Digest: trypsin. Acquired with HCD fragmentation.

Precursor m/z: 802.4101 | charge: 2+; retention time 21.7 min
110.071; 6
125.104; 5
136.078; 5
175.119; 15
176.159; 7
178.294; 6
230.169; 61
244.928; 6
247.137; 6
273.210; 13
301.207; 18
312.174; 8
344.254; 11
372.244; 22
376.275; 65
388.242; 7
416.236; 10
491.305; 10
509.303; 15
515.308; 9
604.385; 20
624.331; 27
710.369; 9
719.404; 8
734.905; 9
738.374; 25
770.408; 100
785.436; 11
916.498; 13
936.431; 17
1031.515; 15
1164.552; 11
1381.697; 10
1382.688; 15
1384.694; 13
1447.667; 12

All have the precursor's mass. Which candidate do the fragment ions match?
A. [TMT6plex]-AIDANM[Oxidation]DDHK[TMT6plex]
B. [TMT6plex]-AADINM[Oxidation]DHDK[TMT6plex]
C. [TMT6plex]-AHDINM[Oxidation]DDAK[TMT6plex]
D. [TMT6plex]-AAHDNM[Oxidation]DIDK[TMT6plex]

Best fit: D
Counting the matched b and y ions gives 2 for A, 4 for B, 2 for C and 9 for D.

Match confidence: firm
Assigned peaks:
- H immonium, 110.07
- intact tag, 230.17
- a1, 273.21
- b1, 301.21
- a2, 344.25
- b2, 372.24
- y1, 376.28
- y2, 491.31
- b3, 509.30
- y3, 604.39
- b4, 624.33
- y4, 719.40
- b5, 738.37
- p-CH4SO++, 770.41
- y6-CH4SO, 916.50
- b7-CH4SO, 936.43
- y7-CH4SO, 1031.52
- b9-CH4SO, 1164.55